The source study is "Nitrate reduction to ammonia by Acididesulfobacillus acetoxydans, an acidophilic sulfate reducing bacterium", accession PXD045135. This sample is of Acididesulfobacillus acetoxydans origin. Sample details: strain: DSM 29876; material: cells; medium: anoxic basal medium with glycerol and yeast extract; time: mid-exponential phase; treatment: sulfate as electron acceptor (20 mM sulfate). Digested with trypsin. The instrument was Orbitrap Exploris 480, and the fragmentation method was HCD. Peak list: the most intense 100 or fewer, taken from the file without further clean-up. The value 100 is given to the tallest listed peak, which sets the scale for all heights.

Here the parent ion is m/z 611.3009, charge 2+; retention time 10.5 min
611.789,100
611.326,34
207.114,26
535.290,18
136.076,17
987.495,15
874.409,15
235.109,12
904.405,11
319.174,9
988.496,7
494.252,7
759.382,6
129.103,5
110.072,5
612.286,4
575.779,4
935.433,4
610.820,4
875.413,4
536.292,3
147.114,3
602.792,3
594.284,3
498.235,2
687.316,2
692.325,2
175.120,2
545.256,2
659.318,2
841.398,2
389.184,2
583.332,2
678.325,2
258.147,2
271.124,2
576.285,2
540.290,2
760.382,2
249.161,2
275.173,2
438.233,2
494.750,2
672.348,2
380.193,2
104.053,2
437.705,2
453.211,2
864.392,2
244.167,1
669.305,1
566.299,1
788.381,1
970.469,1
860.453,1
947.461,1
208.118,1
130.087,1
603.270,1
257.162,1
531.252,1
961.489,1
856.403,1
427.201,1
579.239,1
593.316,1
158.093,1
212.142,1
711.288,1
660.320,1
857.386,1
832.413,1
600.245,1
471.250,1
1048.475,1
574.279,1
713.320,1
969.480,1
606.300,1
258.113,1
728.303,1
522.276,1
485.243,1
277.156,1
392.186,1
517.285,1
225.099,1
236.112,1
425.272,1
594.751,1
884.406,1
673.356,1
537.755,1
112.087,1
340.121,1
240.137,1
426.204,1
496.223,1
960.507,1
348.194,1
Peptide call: AYLDSHPYQK (confidence 0.99)
PTMs: none
Molecular formula: C56H80N14O17
Calculated mass: 1220.5826 Da
Matched intensity: 46%
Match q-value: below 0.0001
Species: Acididesulfobacillus acetoxydans
Observed mass: 1220.587 Da
Ions assigned: {"147.114": "y1", "275.173": "y2", "438.233": "y3", "535.290": "y4", "672.348": "y5", "759.382": "y6", "380.193": "y6 2+", "874.409": "y7", "437.705": "y7 2+", "987.495": "y8", "494.252": "y8 2+", "575.779": "y9 2+", "235.109": "b2", "348.194": "b3", "687.316": "b6", "129.103": "y1-H2O", "130.087": "y1-NH3", "257.162": "y2-H2O", "258.147": "y2-NH3", "856.403": "y7-H2O", "857.386": "y7-NH3", "969.480": "y8-H2O", "970.469": "y8-NH3", "485.243": "y8-H2O 2+", "669.305": "b6-H2O", "207.114": "a2", "659.318": "a6", "602.792": "parent-NH3 2+", "225.099": "SH internal", "249.161": "YL-CO internal", "277.156": "YL internal", "389.184": "PYQ internal", "392.186": "YLD internal", "453.211": "LDSH internal", "110.072": "imm(H)", "136.076": "imm(Y)", "208.118": "a2 M+1", "236.112": "b2 M+1", "494.750": "y8 2+ M+1", "536.292": "y4 M+1", "576.285": "y9 2+ M+1", "660.320": "a6 M+1", "673.356": "y5 M+1", "760.382": "y6 M+1", "875.413": "y7 M+1", "988.496": "y8 M+1"}
Probably mixed in: MRAGEFPDGSR, 2+, precursor 611.79. Ions: y1 175.120, y3 319.174, y5 531.252, b5 545.256, y6 678.325, b6 692.325, y8 864.392, b8 904.405, y9 935.433